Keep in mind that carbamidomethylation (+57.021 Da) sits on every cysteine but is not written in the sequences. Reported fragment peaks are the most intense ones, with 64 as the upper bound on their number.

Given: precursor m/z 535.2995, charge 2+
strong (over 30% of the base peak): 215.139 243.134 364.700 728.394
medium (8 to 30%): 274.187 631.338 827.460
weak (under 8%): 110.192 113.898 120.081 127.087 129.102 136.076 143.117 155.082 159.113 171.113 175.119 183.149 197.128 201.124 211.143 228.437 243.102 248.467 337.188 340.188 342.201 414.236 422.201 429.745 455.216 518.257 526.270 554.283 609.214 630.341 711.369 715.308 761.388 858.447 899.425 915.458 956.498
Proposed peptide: LEVPLEDVR
Confidence: 99%
Modified residues: none; Formula: C47H80N12O16; Intensity explained: 86%; Backbone bonds with an ion: 7 of 8; Measured neutral mass: 1068.584 Da; Order taken from the database: E6-D7
Peak identities: y1 (175.12) | int(PL-CO) (183.15) | int(VP) (197.13) | int(PL) (211.14) | a2 (215.14) | b2 (243.13) | y2 (274.19) | int(PLE) (340.19) | b3 (342.20) | y6++ (364.70) | y7++ (414.24) | int(PLED) (455.22) | y4 (518.26) | int(PLEDV) (554.28) | y5 (631.34) | y6-NH3 (711.37) | y6 (728.39) | y7 (827.46) | y8 (956.50)

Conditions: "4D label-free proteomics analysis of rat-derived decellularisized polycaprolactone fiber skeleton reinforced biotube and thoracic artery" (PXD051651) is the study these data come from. Sample organism: Rattus norvegicus. Experimental condition: material: decellularized polycaprolactone fiber reinforced biotube. Proteins were proteolysed with trypsin. Acquired on Orbitrap Fusion with HCD.